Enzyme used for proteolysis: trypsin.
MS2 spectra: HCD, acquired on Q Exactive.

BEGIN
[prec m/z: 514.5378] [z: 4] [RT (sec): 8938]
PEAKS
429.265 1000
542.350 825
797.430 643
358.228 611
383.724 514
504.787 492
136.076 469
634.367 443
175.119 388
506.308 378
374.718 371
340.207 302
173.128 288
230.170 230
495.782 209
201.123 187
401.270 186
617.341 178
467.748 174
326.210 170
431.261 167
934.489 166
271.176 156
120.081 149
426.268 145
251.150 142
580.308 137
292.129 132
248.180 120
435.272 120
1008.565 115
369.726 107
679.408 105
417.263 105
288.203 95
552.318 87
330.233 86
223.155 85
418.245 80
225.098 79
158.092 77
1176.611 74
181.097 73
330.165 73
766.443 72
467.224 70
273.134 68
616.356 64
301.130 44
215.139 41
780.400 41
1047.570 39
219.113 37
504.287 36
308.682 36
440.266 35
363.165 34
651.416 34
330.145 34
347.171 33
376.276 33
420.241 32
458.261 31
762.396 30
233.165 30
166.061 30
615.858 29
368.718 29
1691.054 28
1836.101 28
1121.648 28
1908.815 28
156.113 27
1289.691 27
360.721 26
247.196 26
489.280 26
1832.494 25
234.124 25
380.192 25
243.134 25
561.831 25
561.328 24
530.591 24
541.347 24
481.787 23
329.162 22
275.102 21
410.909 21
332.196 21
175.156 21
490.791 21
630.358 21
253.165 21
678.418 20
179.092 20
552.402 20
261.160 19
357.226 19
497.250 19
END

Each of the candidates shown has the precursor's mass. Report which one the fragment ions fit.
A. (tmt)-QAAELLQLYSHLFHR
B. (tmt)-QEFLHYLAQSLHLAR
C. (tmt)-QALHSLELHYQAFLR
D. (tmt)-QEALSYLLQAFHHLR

The answer is (tmt)-QALHSLELHYQAFLR, option C.

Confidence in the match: 99%
Fragment annotation: y1 at 175.12, y2 at 288.20, y3 at 435.27, y4 at 506.31, y5 at 634.37, y6 at 797.43, y7 at 934.49, y7(2+) at 467.75, y8 at 1047.57, y9 at 1176.61, y10 at 1289.69, b1 at 358.23, b2 at 429.27, b3 at 542.35, b4 at 679.41, b4(2+) at 340.21, b5 at 766.44, b5(2+) at 383.72, b6(2+) at 440.27, b7 at 1008.57, b7(2+) at 504.79, b8 at 1121.65, b8(2+) at 561.33, b9(3+) at 420.24, y1-17 at 158.09, y2-17 at 271.18, y3-18 at 417.26, y3-17 at 418.25, y4-17 at 489.28, y5-17 at 617.34, y6-17 at 780.40, b5-18(2+) at 374.72, b6-18(2+) at 431.26, b7-18(2+) at 495.78, a1 at 330.23, a2 at 401.27, a4 at 651.42, internal-SL-28 at 173.13, internal-SL at 201.12, internal-LE-28 at 215.14, internal-AF at 219.11, internal-LH-28 at 223.16, internal-HS at 225.10, internal-FL-28 at 233.17, internal-LE at 243.13, internal-LH at 251.15, internal-FL at 261.16, internal-HY-28 at 273.13, internal-YQ at 292.13, internal-HY at 301.13, internal-SLE at 330.17, internal-AFL at 332.20, internal-QAF at 347.17, internal-YQA at 363.17, internal-ELH at 380.19, internal-HSLE at 467.22, imm(F) at 120.08, imm(Y) at 136.08, tag ion at 230.17, b8(2+)+i at 561.83